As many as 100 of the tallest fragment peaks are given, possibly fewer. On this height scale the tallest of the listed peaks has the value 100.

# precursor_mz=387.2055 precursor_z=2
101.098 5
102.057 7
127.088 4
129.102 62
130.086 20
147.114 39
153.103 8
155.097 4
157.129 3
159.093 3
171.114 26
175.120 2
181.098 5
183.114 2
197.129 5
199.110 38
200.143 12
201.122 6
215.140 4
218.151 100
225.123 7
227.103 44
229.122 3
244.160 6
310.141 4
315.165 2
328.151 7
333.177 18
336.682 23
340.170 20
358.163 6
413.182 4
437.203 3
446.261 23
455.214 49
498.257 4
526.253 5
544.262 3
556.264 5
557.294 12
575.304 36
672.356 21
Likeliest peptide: TPELDAK
Match confidence: firm
Lower-ranked matches: n/a
Formula: C33H56N8O13
Theoretical neutral mass: 772.3967 Da
Protein: Probable inactive patatin-3-Kuras 1 (pat3-k1, Q3YJS9)
Organism: Solanum tuberosum
Neutral mass: 772.396 Da
Labelled peaks:
129.102 → y1-H2O
130.086 → y1-NH3
147.114 → y1
171.114 → a2
181.098 → b2-H2O
199.110 → b2
201.122 → y2-NH3
218.151 → y2
227.103 → internal PE
310.141 → b3-H2O
315.165 → y3-H2O
328.151 → b3
333.177 → y3
336.682 → y6++
358.163 → internal ELD
446.261 → y4
455.214 → internal PELD
526.253 → internal PELDA
556.264 → b5
557.294 → y5-H2O
575.304 → y5
672.356 → y6

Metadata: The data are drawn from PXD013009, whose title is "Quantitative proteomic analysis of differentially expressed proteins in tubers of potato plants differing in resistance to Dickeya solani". Origin (species): Solanum tuberosum. Recorded for this sample: material: tuber tissue. Enzyme used for proteolysis: trypsin. The peptides were measured on Q Exactive.